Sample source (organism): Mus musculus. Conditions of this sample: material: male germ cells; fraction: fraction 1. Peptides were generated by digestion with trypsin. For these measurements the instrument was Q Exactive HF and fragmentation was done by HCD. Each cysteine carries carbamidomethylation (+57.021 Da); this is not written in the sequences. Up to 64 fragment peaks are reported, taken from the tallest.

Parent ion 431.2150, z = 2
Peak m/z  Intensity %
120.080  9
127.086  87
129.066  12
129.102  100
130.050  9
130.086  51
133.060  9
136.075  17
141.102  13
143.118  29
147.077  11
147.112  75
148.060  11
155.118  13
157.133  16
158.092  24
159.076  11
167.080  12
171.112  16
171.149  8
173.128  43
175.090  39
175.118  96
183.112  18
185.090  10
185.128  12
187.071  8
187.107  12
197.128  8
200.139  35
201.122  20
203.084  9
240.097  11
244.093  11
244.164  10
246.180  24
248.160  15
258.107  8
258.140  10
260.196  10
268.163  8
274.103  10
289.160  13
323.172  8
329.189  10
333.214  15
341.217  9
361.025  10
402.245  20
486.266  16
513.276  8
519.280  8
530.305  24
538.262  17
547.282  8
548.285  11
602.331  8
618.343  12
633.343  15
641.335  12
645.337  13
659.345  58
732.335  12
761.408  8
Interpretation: AMEQLNR, 99%
Modifications: none; Elemental formula: C34H60N12O12S; Precursor error: -2.3 ppm; Explained intensity: 24%; Bond coverage: 5 of 6; Protein's organism: Mus musculus; Neutral mass: 860.415 Da
Identified fragments:
158.092,y1-NH3
175.090,a2
175.118,y1
203.084,b2
289.160,y2
402.245,y3
513.276,y4-NH3
530.305,y4
641.335,y5-H2O
659.345,y5